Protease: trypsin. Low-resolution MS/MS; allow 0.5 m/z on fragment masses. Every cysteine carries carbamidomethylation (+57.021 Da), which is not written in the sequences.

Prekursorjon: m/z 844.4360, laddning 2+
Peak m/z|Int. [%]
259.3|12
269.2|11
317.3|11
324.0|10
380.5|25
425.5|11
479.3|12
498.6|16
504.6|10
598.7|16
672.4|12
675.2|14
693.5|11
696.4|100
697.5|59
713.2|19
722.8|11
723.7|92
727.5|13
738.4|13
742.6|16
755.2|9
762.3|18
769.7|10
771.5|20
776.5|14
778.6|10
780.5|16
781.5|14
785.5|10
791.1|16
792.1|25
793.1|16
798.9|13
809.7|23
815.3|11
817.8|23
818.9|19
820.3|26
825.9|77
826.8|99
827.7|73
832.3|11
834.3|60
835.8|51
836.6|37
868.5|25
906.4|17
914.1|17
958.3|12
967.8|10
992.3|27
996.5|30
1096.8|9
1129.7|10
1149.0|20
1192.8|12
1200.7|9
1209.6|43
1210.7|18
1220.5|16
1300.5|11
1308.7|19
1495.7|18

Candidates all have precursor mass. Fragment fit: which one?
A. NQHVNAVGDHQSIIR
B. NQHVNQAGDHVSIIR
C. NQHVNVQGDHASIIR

Answer: C
Matches (b and y ions) = 8 for A, 9 for B and 13 for C.

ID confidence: 99%
What each peak is: 479.3 -> b4+ | 675.2 -> b6-NH3+ | 696.4 -> y6+ | 697.5 -> y6+ isotope | 723.7 -> y13++ | 820.3 -> b7+ | 835.8 -> precursor-H2O++ | 868.5 -> y8+ | 992.3 -> b9+ | 996.5 -> y9+ | 1129.7 -> b10+ | 1200.7 -> b11+ | 1209.6 -> y11+ | 1210.7 -> y11+ isotope | 1308.7 -> y12+ | 1495.7 -> b14-H2O+